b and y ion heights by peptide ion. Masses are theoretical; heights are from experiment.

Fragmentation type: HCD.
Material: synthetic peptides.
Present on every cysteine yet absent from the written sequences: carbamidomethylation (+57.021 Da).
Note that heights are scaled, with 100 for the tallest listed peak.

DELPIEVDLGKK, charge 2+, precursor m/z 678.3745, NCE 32
147.113 4 y1
245.077 100 b2
275.208 1 y2
332.229 4 y3
358.161 8 b3
394.729 1 y7^2+
445.313 14 y4
451.271 2 y8^2+
455.214 3 b4
499.798 80 y9^2+
556.340 14 y10^2+
560.340 8 y5
568.298 1 b5
620.861 1 y11^2+
659.409 10 y6
697.340 1 b6
788.451 25 y7
796.409 1 b7
901.535 13 y8
998.588 78 y9
1111.672 3 y10

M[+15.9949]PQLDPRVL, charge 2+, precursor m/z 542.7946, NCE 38
132.102 1 y1
231.170 1 y2
242.666 1 y4^2+
245.095 3 b2
373.154 2 b3
387.271 2 y3
469.277 1 y8^2+
484.324 100 y4
486.238 1 b4
599.351 1 y5
601.265 1 b5
712.435 2 y6
840.494 3 y7
937.547 3 y8

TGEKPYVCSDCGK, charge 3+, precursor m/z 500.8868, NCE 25
147.113 15 y1
159.076 21 b2
204.134 11 y2
338.669 5 b6^2+
363.631 47 y6^2+
364.165 37 y3
388.203 10 b7^2+
413.165 13 y7^2+
468.218 20 b8^2+
479.192 22 y4
566.224 87 y5
607.271 26 y10^2+
671.792 26 y11^2+
676.330 67 b6
700.303 76 y12^2+
726.255 100 y6
775.398 30 b7
825.323 10 y7
1085.439 13 y9

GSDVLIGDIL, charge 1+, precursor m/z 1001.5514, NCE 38
132.102 1 y1
145.061 5 b2
245.186 6 y2
260.088 100 b3
359.156 83 b4
417.234 1 y4
472.240 33 b5
585.324 3 b6
642.346 1 b7
757.373 1 b8

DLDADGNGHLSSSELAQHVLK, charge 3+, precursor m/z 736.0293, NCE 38
147.113 24 y1
229.118 100 b2
260.197 23 y2
344.145 60 b3
359.265 17 y3
404.756 2 y7^2+
415.182 3 b4
496.324 38 y4
624.383 13 y5
695.420 21 y6
724.896 7 y13^2+
808.504 11 y7
838.939 4 y16^2+
896.453 6 y17^2+
931.971 4 y18^2+
937.547 4 y8
989.485 6 y19^2+
1024.579 6 y9
1111.611 10 y10
1198.643 35 y11
1311.727 16 y12
1448.786 2 y13

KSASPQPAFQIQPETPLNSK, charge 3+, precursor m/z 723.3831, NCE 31
147.113 3 y1
216.134 2 b2
234.145 4 y2
279.666 1 y5^2+
287.171 2 b3
300.161 4 b6^2+
348.188 6 y3
348.687 7 b7^2+
374.203 7 b4
384.206 11 b8^2+
443.237 27 y8^2+
457.740 12 b9^2+
461.272 2 y4
507.267 1 y9^2+
521.769 14 b10^2+
558.325 36 y5
578.311 7 b11^2+
599.315 30 b6
642.341 4 b12^2+
659.372 16 y6
696.367 1 b7
767.405 26 b8
785.417 2 y14^2+
788.415 6 y7
849.446 2 y15^2+
885.468 100 y8
914.473 16 b9
1013.526 7 y9
1042.532 28 b10
1126.610 6 y10
1155.616 10 b11
1254.669 1 y11
1283.674 6 b12

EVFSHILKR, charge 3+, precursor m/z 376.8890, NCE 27
175.119 36 y1
229.118 1 b2
265.195 2 y4^2+
303.214 8 y2
333.724 43 y5^2+
416.298 21 y3
450.774 100 y7^2+
500.309 4 y8^2+
529.382 29 y4
666.441 7 y5
753.473 3 y6

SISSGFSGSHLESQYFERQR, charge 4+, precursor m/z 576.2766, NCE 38
175.119 36 y1
201.123 50 b2
230.143 5 y3^2+
300.156 4 y6^3+
303.178 7 y2
459.279 6 y3
498.248 18 y11^3+
527.259 9 y12^3+
546.266 12 y13^3+
557.275 18 y8^2+
575.276 18 y14^3+
621.797 29 y9^2+
624.299 9 y15^3+
643.306 11 y16^3+
672.317 7 y17^3+
678.339 46 y10^2+
746.868 22 y11^2+
790.384 16 y12^2+
818.895 38 y13^2+
862.411 100 y14^2+
935.945 12 y15^2+
964.456 29 y16^2+

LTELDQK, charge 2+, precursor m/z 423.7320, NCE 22
147.113 3 y1
215.139 47 b2
275.171 16 y2
344.182 4 b3
367.190 7 y6^2+
390.198 9 y3
457.266 2 b4
503.282 22 y4
572.293 5 b5
632.325 100 y5
733.373 68 y6

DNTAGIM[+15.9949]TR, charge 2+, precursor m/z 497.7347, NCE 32
175.119 16 y1
230.077 46 b2
331.125 19 b3
402.162 6 b4
423.202 26 y3
536.286 16 y4
593.308 100 y5
664.345 47 y6
765.392 36 y7